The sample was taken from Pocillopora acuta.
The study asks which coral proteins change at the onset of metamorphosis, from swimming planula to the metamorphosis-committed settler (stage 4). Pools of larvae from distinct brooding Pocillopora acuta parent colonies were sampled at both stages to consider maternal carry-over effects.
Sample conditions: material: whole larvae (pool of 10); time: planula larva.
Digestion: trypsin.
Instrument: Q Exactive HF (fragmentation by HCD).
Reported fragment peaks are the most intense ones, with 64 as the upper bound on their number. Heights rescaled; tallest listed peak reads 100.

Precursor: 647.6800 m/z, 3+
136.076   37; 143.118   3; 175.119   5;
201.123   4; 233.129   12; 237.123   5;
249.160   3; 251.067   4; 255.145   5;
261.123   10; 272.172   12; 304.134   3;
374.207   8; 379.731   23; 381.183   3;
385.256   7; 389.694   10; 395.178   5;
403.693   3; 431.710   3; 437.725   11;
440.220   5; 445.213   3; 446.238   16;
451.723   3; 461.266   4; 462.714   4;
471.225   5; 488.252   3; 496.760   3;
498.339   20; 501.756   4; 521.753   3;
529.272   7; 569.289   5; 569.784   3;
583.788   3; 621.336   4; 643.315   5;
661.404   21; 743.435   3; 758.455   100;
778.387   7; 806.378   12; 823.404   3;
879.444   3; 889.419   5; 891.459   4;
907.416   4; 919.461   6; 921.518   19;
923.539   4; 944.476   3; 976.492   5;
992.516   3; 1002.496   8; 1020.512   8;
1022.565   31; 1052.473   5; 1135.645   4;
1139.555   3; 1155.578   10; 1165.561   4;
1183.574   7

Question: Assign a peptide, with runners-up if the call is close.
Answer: RKEDNYLTYPYLIPR - firm, 99%

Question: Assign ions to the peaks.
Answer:
- 136.076: imm. Y
- 175.119: y1+
- 233.129: YP-CO internal
- 255.145: y2-NH3+
- 261.123: YP internal
- 272.172: y2+
- 374.207: PYL internal
- 379.731: y6++
- 385.256: y3+
- 395.178: b6-NH3++
- 403.693: b6++
- 451.723: b7-NH3++
- 461.266: y7++
- 498.339: y4+
- 501.756: b8-H2O++
- 529.272: b4+
- 643.315: b5+
- 661.404: y5+
- 758.455: y6+
- 778.387: a6+
- 806.378: b6+
- 919.461: b7+
- 921.518: y7+
- 992.516: a8+
- 1002.496: b8-H2O+
- 1020.512: b8+
- 1022.565: y8+
- 1135.645: y9+
- 1155.578: a9+
- 1165.561: b9-H2O+
- 1183.574: b9+

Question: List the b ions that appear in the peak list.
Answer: b4, b5, b6, b7, b8 and b9.

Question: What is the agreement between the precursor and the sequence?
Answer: m/z (calc) = 647.6791; error = +1.3 ppm.